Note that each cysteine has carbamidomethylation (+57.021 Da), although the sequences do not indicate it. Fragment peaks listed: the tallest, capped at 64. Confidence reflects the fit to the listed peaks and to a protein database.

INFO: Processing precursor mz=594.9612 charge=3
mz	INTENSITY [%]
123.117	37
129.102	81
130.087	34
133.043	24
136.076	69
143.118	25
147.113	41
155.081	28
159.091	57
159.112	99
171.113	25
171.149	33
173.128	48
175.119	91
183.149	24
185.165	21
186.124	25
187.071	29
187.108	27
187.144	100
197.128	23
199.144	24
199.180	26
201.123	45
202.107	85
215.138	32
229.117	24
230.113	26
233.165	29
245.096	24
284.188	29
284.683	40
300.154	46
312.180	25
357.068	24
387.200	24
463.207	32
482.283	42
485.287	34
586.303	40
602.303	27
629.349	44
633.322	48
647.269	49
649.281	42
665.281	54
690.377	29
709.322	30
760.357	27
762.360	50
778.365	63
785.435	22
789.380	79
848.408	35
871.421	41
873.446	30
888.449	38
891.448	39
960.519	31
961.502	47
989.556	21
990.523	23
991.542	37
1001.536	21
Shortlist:
#1 SVPM[Oxidation]STYLVCFAVHR (0.99)
Modified residues: oxidation on M4; Bond coverage: 9 of 14; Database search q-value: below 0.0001; Protein match: Glutamyl aminopeptidase (Enpep, P16406); Location: 271-285; Organism: Mus musculus
Peak identities: 133.043 immonium C(cam), 136.076 immonium Y, 159.112 a2, 175.119 y1, 187.108 b2, 312.180 y2, 482.283 y4, 629.349 y5, 633.322 y10^2, 709.322 internal PM[Oxidation]STYL, 789.380 y6, 871.421 y7-17, 888.449 y7, 1001.536 y8

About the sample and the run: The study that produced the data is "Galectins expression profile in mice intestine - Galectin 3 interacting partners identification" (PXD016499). Derived from Mus musculus. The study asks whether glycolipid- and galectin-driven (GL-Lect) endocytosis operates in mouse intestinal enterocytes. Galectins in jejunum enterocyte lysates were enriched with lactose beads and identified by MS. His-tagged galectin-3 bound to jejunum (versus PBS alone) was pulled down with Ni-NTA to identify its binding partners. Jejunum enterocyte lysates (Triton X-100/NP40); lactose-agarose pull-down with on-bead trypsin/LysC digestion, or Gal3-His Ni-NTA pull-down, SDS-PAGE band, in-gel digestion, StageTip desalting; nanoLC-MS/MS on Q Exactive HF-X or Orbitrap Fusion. Experimental condition: strain: C57BL/6; material: jejunum enterocytes. Cleaved with trypsin. Fragmentation type: HCD.